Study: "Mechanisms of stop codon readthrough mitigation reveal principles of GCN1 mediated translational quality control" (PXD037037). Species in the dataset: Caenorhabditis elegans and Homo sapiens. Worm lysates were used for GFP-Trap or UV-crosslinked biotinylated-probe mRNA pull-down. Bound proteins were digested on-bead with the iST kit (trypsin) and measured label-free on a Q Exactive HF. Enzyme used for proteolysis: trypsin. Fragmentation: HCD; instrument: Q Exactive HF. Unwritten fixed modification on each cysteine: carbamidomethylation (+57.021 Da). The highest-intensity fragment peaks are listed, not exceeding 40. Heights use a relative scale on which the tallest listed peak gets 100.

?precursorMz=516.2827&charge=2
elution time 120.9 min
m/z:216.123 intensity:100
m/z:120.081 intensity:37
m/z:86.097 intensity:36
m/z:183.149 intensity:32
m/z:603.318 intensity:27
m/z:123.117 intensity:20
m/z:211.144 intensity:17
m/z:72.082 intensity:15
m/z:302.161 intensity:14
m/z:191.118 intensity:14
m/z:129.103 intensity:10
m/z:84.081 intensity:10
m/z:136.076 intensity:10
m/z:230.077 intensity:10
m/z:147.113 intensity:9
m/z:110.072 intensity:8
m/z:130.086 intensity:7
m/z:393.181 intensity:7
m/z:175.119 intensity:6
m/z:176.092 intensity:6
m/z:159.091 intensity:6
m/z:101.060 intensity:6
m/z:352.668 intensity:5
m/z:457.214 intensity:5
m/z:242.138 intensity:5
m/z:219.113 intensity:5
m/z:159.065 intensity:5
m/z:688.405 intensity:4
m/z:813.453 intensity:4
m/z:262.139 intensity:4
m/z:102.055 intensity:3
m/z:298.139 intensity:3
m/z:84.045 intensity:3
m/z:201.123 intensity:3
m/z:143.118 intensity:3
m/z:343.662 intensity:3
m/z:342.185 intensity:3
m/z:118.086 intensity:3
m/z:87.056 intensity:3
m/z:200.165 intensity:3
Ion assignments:
147.113 → y1
262.139 → y2
393.181 → y3
603.318 → y5
302.161 → y5++
813.453 → y7
219.113 → b2
129.103 → y1-H2O
130.086 → y1-NH3
191.118 → a2
342.185 → internal PLM
457.214 → internal PLMD
84.081 → imm K-NH3
86.097 → imm L/I
120.081 → imm F
Proposed peptide: FAPIPLMDK
Assignment confidence: 98%
Modified residues: none
Precursor error: -1.3 ppm
Explained intensity: 40%
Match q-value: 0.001
From protein: 3-hydroxyacyl-CoA dehydrogenase (hacd-1, O44608)
Species: Caenorhabditis elegans
Neutral mass: 1030.551 Da
Residues whose order the peaks leave open: F1-A2, P3-I4, P5-L6